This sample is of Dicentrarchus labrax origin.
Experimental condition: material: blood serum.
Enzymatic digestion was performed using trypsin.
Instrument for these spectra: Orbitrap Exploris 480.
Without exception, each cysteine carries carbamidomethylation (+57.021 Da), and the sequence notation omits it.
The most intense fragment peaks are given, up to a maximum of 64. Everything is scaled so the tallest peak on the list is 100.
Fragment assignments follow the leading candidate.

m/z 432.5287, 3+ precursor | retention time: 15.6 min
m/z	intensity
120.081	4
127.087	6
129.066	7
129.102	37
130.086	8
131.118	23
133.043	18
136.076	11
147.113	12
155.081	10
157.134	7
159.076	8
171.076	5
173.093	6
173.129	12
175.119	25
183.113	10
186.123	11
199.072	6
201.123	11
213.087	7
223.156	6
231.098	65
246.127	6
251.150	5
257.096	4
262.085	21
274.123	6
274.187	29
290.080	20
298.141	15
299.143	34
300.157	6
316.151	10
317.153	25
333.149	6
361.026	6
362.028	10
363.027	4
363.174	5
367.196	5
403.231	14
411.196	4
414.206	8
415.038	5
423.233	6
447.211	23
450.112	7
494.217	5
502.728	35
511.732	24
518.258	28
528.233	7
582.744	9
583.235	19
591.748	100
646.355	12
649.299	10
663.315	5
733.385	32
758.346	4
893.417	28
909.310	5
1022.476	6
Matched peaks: 591.75: y9^2+, 502.73: y8-H2O^2+, 733.39: y6, 274.19: y2, 893.42: y7, 518.26: y4, 175.12: y1, 511.73: y8^2+, 447.21: y7^2+, 262.09: internal CE-CO, 290.08: internal CE, 583.24: y9-NH3^2+, 133.04: C(cam) immonium, 403.23: y3, 646.36: y5, 582.74: y9-H2O^2+, 450.11: internal CEC, 274.12: b2, 246.13: a2, 367.20: y6^2+
Peptide: LCECSKDEVR
Confidence: 99%
Mods: only the fixed ones
Molecular formula: C50H86N16O20S2
Error: -0.2 ppm
Intensity explained: 50%
Cleavages seen: 9 of 9
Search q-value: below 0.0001
Protein match: Integrin beta (LOC127368572, A0A8P4KS23)
Position in protein: 517-526
Taxon: Dicentrarchus labrax
Measured neutral mass: 1294.564 Da
Order taken from the database: none